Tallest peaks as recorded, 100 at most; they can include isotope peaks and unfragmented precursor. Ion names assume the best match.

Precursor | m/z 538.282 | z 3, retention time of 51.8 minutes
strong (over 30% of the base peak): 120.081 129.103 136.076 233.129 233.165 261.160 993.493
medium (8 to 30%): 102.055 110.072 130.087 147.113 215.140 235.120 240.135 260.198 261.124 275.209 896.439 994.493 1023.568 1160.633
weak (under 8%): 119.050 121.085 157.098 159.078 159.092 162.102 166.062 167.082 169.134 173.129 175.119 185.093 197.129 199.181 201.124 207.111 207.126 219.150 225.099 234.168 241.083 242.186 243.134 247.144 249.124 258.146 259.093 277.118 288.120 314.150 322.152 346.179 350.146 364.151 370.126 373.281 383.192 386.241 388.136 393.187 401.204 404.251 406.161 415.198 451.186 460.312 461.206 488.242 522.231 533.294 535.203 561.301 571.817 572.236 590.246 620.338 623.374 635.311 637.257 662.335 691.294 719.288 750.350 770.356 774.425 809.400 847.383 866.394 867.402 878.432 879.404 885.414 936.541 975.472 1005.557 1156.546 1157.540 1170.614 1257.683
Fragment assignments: 147.113 [y1] | 275.209 [y2] | 404.251 [y3] | 533.294 [y4] | 662.335 [y5] | 809.400 [y6] | 896.439 [y7] | 993.493 [y8] | 1156.546 [y9] | 261.160 [b2] | 620.338 [b5] | 129.103 [y1-H2O] | 130.087 [y1-NH3] | 386.241 [y3-H2O] | 258.146 [y4-H2O++] | 878.432 [y7-H2O] | 879.404 [y7-NH3] | 975.472 [y8-H2O] | 488.242 [y8-H2O++] | 233.165 [a2] | 157.098 [internal-PS-CO] | 167.082 [internal-PS-H2O] | 169.134 [internal-VP-CO] | 185.093 [internal-PS] | 197.129 [internal-VP] | 219.150 [internal-FV-CO] | 233.129 [internal-PY-CO] | 241.083 [internal-EE-H2O] | 247.144 [internal-FV] | 249.124 [internal-FE-CO] | 259.093 [internal-EE] | 261.124 [internal-PY] | 277.118 [internal-FE] | 364.151 [internal-SFE] | 370.126 [internal-EEE-H2O] | 388.136 [internal-EEE] | 406.161 [internal-FEE] | 461.206 [internal-PSFE] | 535.203 [internal-FEEE] | 590.246 [internal-PSFEE] | 719.288 [internal-PSFEEE] | 102.055 [E immonium] | 120.081 [F immonium] | 136.076 [Y immonium] | 121.085 [F immonium M+1] | 234.168 [a2 M+1] | 994.493 [y8 M+1] | 1157.540 [y9 M+1]
Putative peptide: LFVPYPSFEEEKK
Confidence in the match: 99%
Lower-ranked matches: none in contention
Mods: none | Matched intensity: 76% | Bonds covered: 10 of 12 | Protein: AAA family ATPase (FUT82_11425, A0A0B7GT59) | Observed mass: 1611.824 Da
Probably co-isolated: IEDPHSAELYSLIK, charge 3, m/z 538.95; its peaks: 243.134 [b2] | 260.198 [y2] | 373.281 [y3] | 460.312 [y4] | 623.374 [y5] | 936.541 [y8] | 1023.568 [y9] | 1160.633 [y10] | 1257.683 [y11]

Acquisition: Sample conditions: material: cell pellet. Proteolytic enzyme: trypsin. Acquisition was done on Q Exactive.